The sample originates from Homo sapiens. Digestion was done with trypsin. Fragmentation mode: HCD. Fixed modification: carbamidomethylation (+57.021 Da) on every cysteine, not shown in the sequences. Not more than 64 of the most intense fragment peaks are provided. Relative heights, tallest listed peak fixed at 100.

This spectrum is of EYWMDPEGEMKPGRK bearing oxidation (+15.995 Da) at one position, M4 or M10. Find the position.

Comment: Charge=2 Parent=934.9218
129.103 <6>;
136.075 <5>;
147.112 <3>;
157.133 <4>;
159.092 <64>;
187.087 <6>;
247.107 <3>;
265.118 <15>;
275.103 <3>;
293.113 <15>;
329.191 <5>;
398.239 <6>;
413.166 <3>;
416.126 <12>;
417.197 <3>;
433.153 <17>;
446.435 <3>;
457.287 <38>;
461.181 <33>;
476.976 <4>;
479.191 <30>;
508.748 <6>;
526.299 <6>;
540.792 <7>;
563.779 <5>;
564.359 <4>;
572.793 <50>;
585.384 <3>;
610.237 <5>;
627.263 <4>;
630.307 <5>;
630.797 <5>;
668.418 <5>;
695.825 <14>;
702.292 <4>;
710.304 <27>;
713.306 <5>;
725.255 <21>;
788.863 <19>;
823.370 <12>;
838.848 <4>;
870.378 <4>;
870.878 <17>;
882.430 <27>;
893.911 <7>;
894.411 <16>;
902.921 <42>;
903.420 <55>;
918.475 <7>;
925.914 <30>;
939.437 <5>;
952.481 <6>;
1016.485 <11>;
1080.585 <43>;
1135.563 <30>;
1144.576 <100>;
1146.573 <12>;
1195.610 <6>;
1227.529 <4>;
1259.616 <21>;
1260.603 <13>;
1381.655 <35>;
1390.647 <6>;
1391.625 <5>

Modification at M10 explains y10++ at 572.793, y10 at 1144.576 and y11 at 1259.616; modification at M4 does not. Answer: M10 (EYWMDPEGEM[Oxidation]KPGRK).

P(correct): 0.99
Fragment ions:
1144.58	y10
159.09	immonium W
903.42	precursor-CH4SO++ 13C
572.79	y10++
1080.59	y10-CH4SO
902.92	precursor-CH4SO++
457.29	y4
461.18	b3-H2O
925.91	precursor-H2O++
479.19	b3
1259.62	y11
725.26	b5
788.86	y13++
433.15	internal-WMD
293.11	b2
265.12	a2
695.83	y12++
540.79	y10-CH4SO++
918.48	y8
129.10	y1-H2O
1390.65	y12
1195.61	y11-CH4SO
630.31	y11++
668.42	y6-CH4SO
610.24	b4
136.08	immonium Y
563.78	y10-H2O++
585.38	y5
147.11	y1
413.17	internal-PEGE
275.10	b2-H2O